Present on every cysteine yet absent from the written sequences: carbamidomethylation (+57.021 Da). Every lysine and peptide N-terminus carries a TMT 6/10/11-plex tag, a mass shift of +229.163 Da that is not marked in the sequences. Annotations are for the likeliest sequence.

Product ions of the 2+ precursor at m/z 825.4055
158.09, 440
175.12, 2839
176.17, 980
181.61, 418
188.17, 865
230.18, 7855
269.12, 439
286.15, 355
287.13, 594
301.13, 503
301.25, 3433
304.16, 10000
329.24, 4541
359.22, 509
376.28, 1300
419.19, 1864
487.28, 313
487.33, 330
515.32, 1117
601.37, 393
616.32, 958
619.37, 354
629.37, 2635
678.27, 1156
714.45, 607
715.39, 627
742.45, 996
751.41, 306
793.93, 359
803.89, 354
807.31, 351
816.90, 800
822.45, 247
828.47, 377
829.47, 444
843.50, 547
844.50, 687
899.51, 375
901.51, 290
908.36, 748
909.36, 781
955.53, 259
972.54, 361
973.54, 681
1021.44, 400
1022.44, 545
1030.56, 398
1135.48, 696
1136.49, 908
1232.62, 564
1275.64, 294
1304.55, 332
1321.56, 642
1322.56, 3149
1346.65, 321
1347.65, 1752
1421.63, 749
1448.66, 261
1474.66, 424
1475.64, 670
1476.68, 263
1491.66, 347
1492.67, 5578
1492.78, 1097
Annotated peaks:
  175.12 y1
  304.16 y2
  419.19 y3
  678.27 y6
  807.31 y7
  908.36 y8
  1021.44 y9
  1135.48 y10
  1321.56 y11
  515.32 b2
  629.37 b3
  742.45 b4
  843.50 b5
  972.54 b6
  1346.65 b10
  158.09 y1-17
  286.15 y2-18
  287.13 y2-17
  1304.55 y11-17
  601.37 a3
  301.13 int WN
  909.36 y8 iso1
  1136.49 y10 iso1
First choice: VWNITEGSDDER
Estimated confidence: almost certain
Runners-up: nothing close
Mods: only the fixed ones; Formula: C67[13C]4H109N18[15N]O26; Backbone bonds with an ion: 9 of 11; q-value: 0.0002; Taxon: Escherichia coli; Observed mass: 1648.796 Da

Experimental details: The material is from Escherichia coli. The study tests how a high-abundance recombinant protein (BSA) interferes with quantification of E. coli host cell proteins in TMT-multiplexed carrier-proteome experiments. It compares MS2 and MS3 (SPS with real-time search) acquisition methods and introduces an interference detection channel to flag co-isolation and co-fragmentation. Enzyme used for proteolysis: trypsin. Run on Orbitrap Fusion, fragmented with HCD.